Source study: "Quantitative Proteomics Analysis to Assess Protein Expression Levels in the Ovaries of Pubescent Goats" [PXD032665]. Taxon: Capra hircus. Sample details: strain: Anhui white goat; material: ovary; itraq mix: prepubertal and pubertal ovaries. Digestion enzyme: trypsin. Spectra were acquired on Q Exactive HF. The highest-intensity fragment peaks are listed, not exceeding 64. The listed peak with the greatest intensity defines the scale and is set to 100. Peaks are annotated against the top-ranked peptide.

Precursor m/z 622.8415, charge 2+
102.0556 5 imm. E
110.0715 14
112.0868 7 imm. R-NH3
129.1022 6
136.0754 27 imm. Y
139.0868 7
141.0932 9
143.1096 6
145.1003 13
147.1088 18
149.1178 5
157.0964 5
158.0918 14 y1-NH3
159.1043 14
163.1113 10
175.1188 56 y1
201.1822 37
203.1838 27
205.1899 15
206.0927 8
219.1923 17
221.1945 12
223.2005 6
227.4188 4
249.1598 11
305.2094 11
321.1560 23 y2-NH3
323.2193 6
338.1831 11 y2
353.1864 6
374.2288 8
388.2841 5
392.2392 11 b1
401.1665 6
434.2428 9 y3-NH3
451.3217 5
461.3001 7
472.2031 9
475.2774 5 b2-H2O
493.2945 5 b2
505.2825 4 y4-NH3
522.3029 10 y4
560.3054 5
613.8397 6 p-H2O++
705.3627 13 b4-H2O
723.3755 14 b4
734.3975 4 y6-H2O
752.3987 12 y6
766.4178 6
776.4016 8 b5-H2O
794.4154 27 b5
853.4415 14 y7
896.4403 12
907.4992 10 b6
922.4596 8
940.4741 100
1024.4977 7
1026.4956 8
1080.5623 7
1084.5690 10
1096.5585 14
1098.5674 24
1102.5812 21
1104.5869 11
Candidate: (itraq8)-STETALYR, secure, 98%
Modified residues: an iTRAQ 8-plex tag on the N-terminus
Chemical formula: C47[13C]7H89N14[15N]O18
Mass error: -2.5 ppm
Bonds covered: 6 of 7
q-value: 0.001
Neutral mass: 1243.668 Da